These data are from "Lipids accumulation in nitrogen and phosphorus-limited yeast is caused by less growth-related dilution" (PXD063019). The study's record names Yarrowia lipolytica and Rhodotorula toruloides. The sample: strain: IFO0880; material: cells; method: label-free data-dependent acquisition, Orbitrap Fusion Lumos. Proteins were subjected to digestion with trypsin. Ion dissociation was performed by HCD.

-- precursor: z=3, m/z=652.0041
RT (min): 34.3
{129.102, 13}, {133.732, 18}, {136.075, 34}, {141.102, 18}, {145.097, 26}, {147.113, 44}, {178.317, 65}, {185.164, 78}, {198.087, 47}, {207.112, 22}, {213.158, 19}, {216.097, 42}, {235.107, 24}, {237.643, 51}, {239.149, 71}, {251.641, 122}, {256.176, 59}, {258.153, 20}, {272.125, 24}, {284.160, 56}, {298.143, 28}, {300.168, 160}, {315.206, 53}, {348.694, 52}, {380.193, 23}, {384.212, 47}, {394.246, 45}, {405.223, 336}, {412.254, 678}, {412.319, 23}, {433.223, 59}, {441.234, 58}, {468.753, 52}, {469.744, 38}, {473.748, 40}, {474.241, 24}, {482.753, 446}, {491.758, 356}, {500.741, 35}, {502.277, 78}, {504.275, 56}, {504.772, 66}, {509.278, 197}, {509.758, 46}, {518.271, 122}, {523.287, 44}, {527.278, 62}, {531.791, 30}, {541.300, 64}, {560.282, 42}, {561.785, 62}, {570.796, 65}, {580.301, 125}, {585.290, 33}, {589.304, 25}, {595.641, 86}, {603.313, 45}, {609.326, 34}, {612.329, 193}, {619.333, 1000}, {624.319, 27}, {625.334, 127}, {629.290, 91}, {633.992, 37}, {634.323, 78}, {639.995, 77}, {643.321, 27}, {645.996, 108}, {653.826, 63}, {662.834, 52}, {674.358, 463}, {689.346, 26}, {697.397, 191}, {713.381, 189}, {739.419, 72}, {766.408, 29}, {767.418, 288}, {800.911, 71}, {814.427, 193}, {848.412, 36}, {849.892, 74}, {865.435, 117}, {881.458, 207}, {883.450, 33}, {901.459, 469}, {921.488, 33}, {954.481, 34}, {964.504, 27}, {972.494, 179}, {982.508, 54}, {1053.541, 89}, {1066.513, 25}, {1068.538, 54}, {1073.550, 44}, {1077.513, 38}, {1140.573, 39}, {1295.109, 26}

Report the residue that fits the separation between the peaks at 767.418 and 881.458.
Observed difference: 114.040. Matching residue: asparagine (N). Residue mass: 114.043.

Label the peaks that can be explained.
y(1) +K at 147.113 | y(3) +PA at 315.206 | y(4) +P at 412.254 | y(5) +E at 541.300 | y(6) +A at 612.329 | y(7) +T at 713.381 | y(8) +T at 814.427 | y(9) +S at 901.459 | y(10) +A at 972.494 | y(11) +T at 1073.550 | b(2) +RT at 258.153 | b(3) +F at 405.223 | b(4) +P at 502.277 | b(4)^2 at 251.641 | b(5)^2 +P at 300.168 | b(6)^2 +P at 348.694 | b(7) +A at 767.418 | b(7)^2 at 384.212 | b(8) +N at 881.458 | b(8)^2 at 441.234 | b(9) +T at 982.508 | b(9)^2 at 491.758 | b(10) +A at 1053.541 | b(10)^2 at 527.278 | b(11) +S at 1140.573 | b(11)^2 at 570.796 | y(1)-H2O at 129.102 | y(4)-H2O at 394.246 | y(5)-H2O at 523.287 | y(9)-H2O at 883.450 | y(10)-H2O at 954.481 | y(12)-H2O^2 at 585.290 | b(9)-H2O at 964.504 | b(9)-H2O^2 at 482.753 | b(10)-H2O^2 at 518.271 | b(11)-H2O^2 at 561.785 | b(13)-H2O^2 at 662.834 | a(7) at 739.419 | precursor-H2O^3 at 645.996 | int. NT-H2O at 198.087 | int. NT at 216.097 | int. PPAN at 380.193

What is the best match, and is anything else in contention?
RTFPPPANTASTTAEPPAK (99%)